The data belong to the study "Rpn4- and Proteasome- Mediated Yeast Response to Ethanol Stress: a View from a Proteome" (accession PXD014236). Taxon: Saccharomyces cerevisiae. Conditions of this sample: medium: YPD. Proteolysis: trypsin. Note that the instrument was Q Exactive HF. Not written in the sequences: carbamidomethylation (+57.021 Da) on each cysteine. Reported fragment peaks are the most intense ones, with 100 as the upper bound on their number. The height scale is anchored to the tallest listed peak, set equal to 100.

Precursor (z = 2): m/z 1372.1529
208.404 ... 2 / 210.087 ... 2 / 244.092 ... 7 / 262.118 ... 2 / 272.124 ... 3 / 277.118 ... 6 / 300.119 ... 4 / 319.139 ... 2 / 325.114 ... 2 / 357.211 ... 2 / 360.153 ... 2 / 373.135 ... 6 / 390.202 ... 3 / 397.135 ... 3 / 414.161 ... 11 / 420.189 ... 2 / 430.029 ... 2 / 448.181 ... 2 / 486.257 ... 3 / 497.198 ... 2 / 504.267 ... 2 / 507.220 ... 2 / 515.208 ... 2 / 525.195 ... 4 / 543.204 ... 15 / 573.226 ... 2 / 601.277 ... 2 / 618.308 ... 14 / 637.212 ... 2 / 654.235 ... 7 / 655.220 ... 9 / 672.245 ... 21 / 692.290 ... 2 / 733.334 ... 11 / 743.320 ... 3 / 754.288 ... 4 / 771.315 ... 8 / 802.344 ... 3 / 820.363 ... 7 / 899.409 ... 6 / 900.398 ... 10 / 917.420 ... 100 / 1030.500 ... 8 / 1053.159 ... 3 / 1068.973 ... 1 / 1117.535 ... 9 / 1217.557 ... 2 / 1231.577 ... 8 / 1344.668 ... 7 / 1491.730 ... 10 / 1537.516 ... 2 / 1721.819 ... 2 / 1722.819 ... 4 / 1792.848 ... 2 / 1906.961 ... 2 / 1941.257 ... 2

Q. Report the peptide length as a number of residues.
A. It has 25 residues.

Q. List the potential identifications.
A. TTSTGNFELATEFLNSLPSDNEEVK
Posterior probability: 99%

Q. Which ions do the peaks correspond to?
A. internal NE at 244.092 | internal NF at 262.118 | b3-18 at 272.124 | internal FE at 277.118 | internal PSD at 300.119 | internal GNF at 319.139 | y3-18 at 357.211 | internal STGN at 360.153 | internal NEE at 373.135 | internal FEL at 390.202 | internal PSDN at 414.161 | internal TGNF at 420.189 | internal GNFE at 448.181 | y4-18 at 486.257 | y4 at 504.267 | internal PSDNE at 543.204 | y5-17 at 601.277 | y5 at 618.308 | internal PSDNEE at 672.245 | b7-17 at 692.290 | y6 at 733.334 | y7 at 820.363 | y8-18 at 899.409 | y8-17 at 900.398 | y8 at 917.420 | y9 at 1030.500 | y10 at 1117.535 | y11 at 1231.577 | y12 at 1344.668 | y13 at 1491.730 | y15 at 1721.819 | y15 isotope at 1722.819 | y16 at 1792.848

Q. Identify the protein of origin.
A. Protein transport protein SEC31 (SEC31, P38968), residues 710 to 734.